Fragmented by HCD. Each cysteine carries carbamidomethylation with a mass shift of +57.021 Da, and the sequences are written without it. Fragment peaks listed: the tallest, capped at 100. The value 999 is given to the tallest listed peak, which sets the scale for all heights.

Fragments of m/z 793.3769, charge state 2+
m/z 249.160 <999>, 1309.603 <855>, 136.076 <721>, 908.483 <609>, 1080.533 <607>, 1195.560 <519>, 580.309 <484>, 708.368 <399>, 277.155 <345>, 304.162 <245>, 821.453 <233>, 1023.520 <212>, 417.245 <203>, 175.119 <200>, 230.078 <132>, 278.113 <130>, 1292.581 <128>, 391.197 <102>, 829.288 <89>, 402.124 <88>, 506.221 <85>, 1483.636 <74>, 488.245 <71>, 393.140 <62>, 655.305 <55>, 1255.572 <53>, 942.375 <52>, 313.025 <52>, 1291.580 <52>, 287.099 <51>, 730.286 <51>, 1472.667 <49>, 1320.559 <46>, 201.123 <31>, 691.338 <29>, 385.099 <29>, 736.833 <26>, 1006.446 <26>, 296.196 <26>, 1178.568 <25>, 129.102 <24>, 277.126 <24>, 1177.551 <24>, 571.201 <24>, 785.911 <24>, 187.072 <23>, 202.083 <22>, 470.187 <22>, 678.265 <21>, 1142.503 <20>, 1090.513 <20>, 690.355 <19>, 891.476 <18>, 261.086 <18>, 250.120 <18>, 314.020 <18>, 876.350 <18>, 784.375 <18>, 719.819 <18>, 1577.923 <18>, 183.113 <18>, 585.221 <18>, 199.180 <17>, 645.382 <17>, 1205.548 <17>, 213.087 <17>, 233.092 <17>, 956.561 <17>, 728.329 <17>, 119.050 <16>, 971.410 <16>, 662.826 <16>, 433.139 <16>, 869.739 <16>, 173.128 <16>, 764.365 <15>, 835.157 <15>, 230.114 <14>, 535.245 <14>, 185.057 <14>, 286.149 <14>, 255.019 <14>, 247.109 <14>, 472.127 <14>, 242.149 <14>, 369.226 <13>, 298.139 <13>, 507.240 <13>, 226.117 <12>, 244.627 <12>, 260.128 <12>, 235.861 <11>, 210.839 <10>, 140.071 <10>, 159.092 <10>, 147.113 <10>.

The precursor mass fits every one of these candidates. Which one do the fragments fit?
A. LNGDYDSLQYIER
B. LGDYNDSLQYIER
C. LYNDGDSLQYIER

Option C.

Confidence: very high, 99%
Fragment ions: 249.160 -> a2 | 1309.603 -> y11 | 136.076 -> immonium Y | 908.483 -> y7 | 1080.533 -> y9 | 1195.560 -> y10 | 580.309 -> y4 | 708.368 -> y5 | 277.155 -> b2 | 304.162 -> y2 | 821.453 -> y6 | 1023.520 -> y8 | 417.245 -> y3 | 175.119 -> y1 | 230.078 -> int(ND) | 278.113 -> int(YN) | 1292.581 -> y11-NH3 | 391.197 -> b3 | 402.124 -> int(NDGD) | 506.221 -> b4 | 393.140 -> int(YND) | 655.305 -> y11++ | 1291.580 -> y11-H2O | 287.099 -> int(NDG) | 1472.667 -> y12 | 201.123 -> int(SL) | 691.338 -> y5-NH3 | 736.833 -> y12++ | 1006.446 -> b9 | 1177.551 -> y10-H2O | 202.083 -> int(ND-CO) | 690.355 -> y5-H2O | 250.120 -> int(YN-CO) | 784.375 -> precursor-H2O++ | 183.113 -> int(SL-H2O) | 728.329 -> y12-NH3++ | 173.128 -> int(SL-CO) | 286.149 -> y2-H2O | 242.149 -> int(LQ)